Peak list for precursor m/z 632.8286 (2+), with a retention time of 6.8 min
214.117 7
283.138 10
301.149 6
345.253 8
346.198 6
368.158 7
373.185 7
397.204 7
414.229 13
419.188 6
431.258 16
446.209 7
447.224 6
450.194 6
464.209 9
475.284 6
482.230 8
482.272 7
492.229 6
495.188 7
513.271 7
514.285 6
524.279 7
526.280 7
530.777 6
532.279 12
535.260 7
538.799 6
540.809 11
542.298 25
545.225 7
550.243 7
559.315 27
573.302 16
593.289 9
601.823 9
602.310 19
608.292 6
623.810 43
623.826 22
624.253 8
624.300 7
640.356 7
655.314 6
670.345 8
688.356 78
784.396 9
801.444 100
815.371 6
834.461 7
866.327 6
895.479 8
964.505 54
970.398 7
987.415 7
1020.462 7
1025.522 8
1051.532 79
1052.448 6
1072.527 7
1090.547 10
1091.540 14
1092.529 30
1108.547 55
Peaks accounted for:
m/z 214.117: b2
m/z 283.138: b3-H2O
m/z 301.149: b3
m/z 414.229: y4-NH3
m/z 431.258: y4
m/z 464.209: b4
m/z 559.315: y5
m/z 623.826: precursor-H2O²⁺
m/z 670.345: y6-H2O
m/z 688.356: y6
m/z 801.444: y7
m/z 964.505: y8
m/z 1051.532: y9
m/z 1090.547: y10-H2O
m/z 1091.540: y10-NH3
m/z 1108.547: y10
Call: [Carbamidomethyl]-VGSYLEQQGVK
Posterior probability: 85%
Chemical formula: C55H89N15O19; Monoisotopic mass: 1263.6459 Da; Error: -2.6 ppm; Explained intensity: 53%; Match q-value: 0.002; Protein match: Thioredoxin reductase 3 (Txnrd3, Q99MD6); Residues: 389-399; Organism: Mus musculus; Residues whose order the peaks leave open: Q8-K11

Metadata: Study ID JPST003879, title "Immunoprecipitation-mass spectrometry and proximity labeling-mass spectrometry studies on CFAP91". Sample species: Mus musculus. Recorded for this sample: method: nanoLC-MS/MS, timsTOF Pro. Peptides were generated by digestion with trypsin.